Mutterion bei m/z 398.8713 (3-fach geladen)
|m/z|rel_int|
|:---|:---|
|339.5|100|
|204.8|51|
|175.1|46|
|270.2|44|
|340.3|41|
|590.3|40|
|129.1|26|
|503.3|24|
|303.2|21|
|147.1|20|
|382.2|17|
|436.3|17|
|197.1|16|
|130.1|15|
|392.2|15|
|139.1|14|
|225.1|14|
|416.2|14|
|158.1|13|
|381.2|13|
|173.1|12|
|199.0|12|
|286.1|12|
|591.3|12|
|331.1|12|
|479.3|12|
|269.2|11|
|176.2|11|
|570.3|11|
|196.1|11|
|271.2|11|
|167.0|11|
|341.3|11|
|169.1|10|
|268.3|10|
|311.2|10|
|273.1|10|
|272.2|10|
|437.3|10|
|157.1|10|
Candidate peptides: {"RIS[Phospho]PASSLQR": "98%"}
PTMs: phosphorylation on S3 | Calculated monoisotopic mass: 1193.5918 Da | Matched intensity: 37% | Neutral mass: 1193.592 Da
Identified fragments: 175.1 = y1, 303.2 = y2, 416.2 = y3, 503.3 = y4, 590.3 = y5, 331.1 = y6(2+), 270.2 = b2, 157.1 = y1-18, 158.1 = y1-17, 286.1 = y2-17, 436.3 = b4-98, 129.1 = a1, 591.3 = y5 M+1

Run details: Material from Mus musculus was analysed. Spectra were acquired on Orbitrap Fusion Lumos. Fragments were measured at unit resolution, so match them within 0.5 m/z.